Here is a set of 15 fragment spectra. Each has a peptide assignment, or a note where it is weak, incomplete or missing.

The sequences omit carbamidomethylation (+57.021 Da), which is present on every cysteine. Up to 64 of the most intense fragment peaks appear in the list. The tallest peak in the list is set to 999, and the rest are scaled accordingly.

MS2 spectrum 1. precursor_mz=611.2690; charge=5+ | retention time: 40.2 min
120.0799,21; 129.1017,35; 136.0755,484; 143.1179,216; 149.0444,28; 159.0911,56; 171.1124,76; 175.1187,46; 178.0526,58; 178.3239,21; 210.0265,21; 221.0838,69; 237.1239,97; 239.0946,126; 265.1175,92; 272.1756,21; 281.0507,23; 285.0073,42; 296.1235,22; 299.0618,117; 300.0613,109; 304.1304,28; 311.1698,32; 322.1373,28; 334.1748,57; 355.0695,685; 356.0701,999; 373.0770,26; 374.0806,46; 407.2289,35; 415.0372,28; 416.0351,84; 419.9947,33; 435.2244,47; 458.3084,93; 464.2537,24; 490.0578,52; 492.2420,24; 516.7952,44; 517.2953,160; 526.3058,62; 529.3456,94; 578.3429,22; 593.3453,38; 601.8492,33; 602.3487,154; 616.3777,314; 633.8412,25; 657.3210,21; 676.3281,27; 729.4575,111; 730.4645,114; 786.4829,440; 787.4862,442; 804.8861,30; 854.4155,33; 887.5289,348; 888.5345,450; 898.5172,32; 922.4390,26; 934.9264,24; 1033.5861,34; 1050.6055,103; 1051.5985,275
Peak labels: none made
Peptide candidates: not identified
Observed mass: 3051.309 Da

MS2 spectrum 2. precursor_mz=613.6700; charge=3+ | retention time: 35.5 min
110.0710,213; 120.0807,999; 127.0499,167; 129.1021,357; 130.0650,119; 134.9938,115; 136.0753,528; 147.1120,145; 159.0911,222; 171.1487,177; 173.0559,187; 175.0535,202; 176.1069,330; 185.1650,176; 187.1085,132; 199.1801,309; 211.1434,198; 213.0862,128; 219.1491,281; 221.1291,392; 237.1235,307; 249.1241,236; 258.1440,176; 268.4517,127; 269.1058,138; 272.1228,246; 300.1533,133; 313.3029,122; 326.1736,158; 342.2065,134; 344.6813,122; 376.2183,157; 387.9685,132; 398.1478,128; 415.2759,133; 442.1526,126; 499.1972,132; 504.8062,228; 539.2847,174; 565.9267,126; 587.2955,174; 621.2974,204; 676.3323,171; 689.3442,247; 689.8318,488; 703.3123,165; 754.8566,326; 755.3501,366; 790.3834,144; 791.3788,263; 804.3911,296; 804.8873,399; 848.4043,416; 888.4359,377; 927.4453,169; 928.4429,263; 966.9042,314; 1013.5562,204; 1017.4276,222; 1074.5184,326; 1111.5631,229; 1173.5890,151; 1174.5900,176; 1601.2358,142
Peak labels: none made
Peptide candidates: no peptide assigned
Observed mass: 1837.988 Da

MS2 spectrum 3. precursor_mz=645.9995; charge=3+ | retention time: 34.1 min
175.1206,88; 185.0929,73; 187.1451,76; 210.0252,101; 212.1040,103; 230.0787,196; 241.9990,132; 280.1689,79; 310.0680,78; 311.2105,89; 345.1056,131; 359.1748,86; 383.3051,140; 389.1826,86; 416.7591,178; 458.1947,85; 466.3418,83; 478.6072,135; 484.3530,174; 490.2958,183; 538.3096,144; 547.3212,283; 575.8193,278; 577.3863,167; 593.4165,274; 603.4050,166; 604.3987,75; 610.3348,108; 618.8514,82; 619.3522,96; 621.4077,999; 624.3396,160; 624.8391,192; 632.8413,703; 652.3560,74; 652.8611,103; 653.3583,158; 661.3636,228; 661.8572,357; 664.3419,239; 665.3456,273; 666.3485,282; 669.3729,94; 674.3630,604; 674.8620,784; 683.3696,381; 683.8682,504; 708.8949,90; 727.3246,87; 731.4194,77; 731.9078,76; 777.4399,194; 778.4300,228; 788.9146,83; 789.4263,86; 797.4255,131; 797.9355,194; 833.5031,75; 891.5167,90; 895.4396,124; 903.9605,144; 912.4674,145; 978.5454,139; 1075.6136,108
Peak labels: none made
Peptide candidates: unassigned
Observed mass: 1934.977 Da

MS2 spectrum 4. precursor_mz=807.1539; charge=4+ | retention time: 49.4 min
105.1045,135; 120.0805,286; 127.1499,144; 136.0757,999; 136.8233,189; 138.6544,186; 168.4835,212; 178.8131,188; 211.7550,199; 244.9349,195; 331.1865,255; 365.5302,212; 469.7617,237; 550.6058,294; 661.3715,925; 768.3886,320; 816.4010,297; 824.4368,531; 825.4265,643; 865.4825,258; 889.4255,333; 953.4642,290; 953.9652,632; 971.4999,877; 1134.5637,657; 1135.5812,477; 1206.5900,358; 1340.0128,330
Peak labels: none made
Peptide candidates: no confident match
Observed mass: 3224.586 Da

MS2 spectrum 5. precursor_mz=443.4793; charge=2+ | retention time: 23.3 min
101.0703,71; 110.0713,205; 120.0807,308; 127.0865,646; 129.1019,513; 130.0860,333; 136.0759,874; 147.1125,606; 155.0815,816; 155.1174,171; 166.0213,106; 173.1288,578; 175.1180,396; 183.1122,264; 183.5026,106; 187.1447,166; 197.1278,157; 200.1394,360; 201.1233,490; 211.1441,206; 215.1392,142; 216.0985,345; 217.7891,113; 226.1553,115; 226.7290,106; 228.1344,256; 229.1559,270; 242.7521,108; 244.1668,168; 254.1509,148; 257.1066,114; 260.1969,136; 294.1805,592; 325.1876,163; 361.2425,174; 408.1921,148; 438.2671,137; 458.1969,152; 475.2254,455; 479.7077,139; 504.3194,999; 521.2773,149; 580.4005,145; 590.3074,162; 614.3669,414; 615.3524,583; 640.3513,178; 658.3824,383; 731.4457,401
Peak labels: none made
Peptide candidates: no confident match
Observed mass: 884.944 Da

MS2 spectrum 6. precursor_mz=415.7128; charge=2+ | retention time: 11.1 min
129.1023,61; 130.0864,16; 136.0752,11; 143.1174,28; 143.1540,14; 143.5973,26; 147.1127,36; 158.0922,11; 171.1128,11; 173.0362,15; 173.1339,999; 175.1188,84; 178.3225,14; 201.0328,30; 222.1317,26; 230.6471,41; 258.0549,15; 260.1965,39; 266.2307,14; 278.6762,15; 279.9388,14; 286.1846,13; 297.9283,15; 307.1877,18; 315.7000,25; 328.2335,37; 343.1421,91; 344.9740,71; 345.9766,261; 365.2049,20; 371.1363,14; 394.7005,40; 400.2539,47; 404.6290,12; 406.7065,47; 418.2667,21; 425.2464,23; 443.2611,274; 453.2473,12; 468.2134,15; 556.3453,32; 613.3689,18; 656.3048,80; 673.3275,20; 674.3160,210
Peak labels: none made
Peptide candidates: none found
Observed mass: 829.411 Da

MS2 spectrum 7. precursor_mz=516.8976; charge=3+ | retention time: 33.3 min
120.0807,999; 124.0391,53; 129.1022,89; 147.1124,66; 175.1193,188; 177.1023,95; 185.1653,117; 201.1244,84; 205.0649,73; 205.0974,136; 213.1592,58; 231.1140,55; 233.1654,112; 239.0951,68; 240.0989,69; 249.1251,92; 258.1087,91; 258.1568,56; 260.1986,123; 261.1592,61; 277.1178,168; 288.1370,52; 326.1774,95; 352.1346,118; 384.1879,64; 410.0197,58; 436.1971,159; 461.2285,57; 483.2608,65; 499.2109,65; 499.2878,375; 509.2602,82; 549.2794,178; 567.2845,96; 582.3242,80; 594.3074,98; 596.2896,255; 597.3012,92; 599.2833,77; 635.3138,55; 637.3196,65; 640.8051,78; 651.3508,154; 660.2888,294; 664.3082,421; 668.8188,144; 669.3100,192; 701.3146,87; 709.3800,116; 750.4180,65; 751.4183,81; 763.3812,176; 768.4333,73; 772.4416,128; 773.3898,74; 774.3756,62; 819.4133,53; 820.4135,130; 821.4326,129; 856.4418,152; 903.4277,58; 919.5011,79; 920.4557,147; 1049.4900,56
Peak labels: none made
Peptide candidates: none found
Observed mass: 1547.671 Da

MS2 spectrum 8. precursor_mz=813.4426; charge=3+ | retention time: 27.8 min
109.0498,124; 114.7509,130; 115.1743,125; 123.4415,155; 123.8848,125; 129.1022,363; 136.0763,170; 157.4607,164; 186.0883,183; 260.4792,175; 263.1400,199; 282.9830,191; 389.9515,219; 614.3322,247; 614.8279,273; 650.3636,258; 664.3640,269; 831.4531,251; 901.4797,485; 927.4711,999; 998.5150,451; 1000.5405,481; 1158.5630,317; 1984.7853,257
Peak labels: none made
Peptide candidates: unidentified
Observed mass: 2437.306 Da

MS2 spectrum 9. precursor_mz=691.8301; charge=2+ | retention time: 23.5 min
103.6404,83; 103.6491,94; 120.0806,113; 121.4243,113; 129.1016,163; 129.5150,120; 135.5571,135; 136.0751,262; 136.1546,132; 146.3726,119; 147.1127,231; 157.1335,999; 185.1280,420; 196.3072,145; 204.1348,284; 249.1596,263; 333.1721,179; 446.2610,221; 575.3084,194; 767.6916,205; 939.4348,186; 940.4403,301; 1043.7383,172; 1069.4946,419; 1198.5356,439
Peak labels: 147.1127 [y1 +K], 204.1348 [y2 +G], 333.1721 [y3 +E], 446.2610 [y4 +L], 575.3084 [y5 +E], 939.4348 [y8 +SNY], 185.1280 [b2 +AL], 129.1016 [y1-H2O], 157.1335 [a2], 136.0751 [imm(Y)], 940.4403 [y8 isotope]
Peptide candidates:
- ALEESNYELEGK via the M+1 peak - very likely, 90%
Observed mass: 1381.646 Da (M+1 peak)

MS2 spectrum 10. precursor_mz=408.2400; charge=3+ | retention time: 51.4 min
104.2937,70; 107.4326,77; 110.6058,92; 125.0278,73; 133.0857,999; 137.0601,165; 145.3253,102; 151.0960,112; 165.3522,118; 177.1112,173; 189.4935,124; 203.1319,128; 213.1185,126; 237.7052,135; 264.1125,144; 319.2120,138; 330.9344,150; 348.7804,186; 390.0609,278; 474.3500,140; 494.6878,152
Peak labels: none made
Peptide candidates: unassigned
Observed mass: 1221.698 Da

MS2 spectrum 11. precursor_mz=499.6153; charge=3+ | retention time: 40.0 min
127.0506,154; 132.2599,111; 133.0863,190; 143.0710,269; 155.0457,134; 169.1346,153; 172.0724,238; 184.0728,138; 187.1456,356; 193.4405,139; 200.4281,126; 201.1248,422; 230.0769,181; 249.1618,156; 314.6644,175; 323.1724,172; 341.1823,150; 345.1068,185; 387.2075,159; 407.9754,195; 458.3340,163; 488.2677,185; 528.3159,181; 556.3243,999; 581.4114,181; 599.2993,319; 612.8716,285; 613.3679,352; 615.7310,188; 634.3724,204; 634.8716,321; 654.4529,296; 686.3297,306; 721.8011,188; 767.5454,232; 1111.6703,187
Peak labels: none made
Peptide candidates: none found
Observed mass: 1495.824 Da

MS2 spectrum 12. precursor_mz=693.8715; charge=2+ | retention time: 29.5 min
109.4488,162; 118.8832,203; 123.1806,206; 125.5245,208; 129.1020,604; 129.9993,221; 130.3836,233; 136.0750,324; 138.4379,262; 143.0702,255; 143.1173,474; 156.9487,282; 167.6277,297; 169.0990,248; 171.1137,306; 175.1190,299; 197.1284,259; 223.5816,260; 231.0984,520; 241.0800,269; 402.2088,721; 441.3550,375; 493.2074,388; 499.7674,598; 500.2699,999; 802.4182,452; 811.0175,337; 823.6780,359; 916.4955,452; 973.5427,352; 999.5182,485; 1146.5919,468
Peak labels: none made
Peptide candidates: unidentified
Observed mass: 1385.728 Da

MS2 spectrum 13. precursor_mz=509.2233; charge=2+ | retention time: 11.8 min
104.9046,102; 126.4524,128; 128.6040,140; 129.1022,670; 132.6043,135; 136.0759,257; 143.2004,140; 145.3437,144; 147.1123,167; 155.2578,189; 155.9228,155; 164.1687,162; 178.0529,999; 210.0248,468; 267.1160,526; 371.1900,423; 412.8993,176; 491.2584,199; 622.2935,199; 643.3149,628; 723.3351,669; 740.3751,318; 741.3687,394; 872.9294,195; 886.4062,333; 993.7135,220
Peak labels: 147.1123 [y1 +K], 622.2935 [y5], 723.3351 [y6 +T], 886.4062 [y7 +Y], 129.1022 [y1-H2O], 267.1160 [a2], 136.0759 [imm(Y)]
Peptide candidates:
- MYTSCVEK - very likely, 90%
Organism: Homo sapiens
Observed mass: 1016.432 Da

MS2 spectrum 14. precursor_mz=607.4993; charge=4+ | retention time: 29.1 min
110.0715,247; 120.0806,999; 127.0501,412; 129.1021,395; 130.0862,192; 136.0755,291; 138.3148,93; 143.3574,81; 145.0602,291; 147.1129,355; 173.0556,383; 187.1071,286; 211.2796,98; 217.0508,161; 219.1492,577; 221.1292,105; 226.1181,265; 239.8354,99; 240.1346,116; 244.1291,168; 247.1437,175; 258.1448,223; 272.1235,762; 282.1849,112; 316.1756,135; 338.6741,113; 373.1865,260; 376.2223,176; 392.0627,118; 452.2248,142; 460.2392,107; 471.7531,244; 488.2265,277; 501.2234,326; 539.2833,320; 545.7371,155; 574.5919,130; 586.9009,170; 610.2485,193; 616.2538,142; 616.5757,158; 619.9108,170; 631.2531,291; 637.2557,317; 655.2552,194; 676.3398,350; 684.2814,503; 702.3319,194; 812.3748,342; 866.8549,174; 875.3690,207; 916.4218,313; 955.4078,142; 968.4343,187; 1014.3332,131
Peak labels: none made
Peptide candidates: no confident match
Observed mass: 2425.968 Da

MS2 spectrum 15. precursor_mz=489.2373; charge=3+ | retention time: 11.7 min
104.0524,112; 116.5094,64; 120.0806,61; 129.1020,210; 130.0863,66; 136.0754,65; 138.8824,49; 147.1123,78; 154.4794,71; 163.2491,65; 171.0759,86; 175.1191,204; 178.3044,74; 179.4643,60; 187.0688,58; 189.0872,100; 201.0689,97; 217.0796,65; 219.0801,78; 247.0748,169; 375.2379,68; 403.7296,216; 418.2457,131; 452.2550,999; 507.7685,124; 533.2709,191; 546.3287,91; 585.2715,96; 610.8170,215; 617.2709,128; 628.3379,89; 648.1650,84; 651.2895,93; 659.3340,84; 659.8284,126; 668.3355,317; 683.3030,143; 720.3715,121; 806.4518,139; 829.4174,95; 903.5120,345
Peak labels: none made
Peptide candidates: unassigned
Observed mass: 1464.690 Da

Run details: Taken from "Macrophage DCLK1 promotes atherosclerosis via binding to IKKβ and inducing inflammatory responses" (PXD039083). The biological source of the sample is Homo sapiens. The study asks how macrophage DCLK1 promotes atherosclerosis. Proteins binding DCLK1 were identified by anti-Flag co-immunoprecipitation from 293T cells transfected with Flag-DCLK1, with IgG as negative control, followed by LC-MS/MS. Sample conditions: strain: HEK293T; material: cell lysate immunoprecipitate; genotype: Flag-DCLK1 overexpression; extract: co-immunoprecipitation. Enzyme: trypsin. MS/MS on Q Exactive Plus, fragmentation by HCD.